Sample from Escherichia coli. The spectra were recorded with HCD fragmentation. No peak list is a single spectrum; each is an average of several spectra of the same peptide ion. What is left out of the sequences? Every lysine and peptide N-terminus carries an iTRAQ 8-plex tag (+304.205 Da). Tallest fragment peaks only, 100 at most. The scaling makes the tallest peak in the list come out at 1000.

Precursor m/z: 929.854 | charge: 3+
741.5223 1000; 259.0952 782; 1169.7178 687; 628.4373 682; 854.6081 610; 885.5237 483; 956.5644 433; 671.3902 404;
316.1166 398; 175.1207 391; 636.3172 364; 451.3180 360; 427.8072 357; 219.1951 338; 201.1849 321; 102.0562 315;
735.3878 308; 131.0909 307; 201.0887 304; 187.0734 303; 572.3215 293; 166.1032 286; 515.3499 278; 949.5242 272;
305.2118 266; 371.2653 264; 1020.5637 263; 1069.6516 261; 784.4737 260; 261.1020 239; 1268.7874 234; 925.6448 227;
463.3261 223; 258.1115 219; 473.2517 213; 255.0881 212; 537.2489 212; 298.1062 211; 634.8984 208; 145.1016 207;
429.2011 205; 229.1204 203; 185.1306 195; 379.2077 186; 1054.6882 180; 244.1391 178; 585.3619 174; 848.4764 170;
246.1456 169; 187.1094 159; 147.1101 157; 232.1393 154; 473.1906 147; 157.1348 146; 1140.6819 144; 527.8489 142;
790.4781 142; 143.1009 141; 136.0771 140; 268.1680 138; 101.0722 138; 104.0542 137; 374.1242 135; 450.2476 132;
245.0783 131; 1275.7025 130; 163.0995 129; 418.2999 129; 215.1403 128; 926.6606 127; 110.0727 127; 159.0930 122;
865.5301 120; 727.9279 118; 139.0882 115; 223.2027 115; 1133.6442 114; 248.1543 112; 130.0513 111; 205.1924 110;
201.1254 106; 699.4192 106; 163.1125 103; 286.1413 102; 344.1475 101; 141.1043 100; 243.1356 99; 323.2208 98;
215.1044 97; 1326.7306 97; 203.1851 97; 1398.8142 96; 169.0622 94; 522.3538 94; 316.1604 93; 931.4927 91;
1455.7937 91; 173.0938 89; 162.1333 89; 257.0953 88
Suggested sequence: PLLIIAEDVEGEALATLVVNTM(ox)R, probability 99%
Modifications: oxidation on M22
Formula: C116[13C]7H211N30[15N]O39S
Calculated monoisotopic mass: 2786.5406 Da
From protein: Chaperonin GroEL (groEL, P0A6F5)
Protein positions: 246-268
Ions assigned: 102.0562 immonium E | 104.0542 immonium M | 175.1207 y1+ | 258.1115 int. GEA | 286.1413 int. VEG | 298.1062 int. AED-H2O | 305.2118 cleaved tag | 316.1166 int. AED | 344.1475 int. EDV | 429.2011 int. IAED | 473.1906 int. EDVE | 473.2517 y4-CH4SO+ | 515.3499 b2+ | 537.2489 y4+ | 572.3215 y5-CH4SO+ | 628.4373 b3+ | 636.3172 y5+ | 671.3902 y6-CH4SO+ | 735.3878 y6+ | 741.5223 b4+ | 784.4737 y7-CH4SO+ | 848.4764 y7+ | 854.6081 b5+ | 885.5237 y8-CH4SO+ | 925.6448 b6+ | 926.6606 b6+ isotope | 949.5242 y8+ | 956.5644 y9-CH4SO+ | 1020.5637 y9+ | 1054.6882 b7+ | 1069.6516 y10-CH4SO+ | 1133.6442 y10+ | 1140.6819 y11-CH4SO+ | 1169.7178 b8+ | 1268.7874 b9+ | 1326.7306 y13-CH4SO+ | 1455.7937 y14-CH4SO+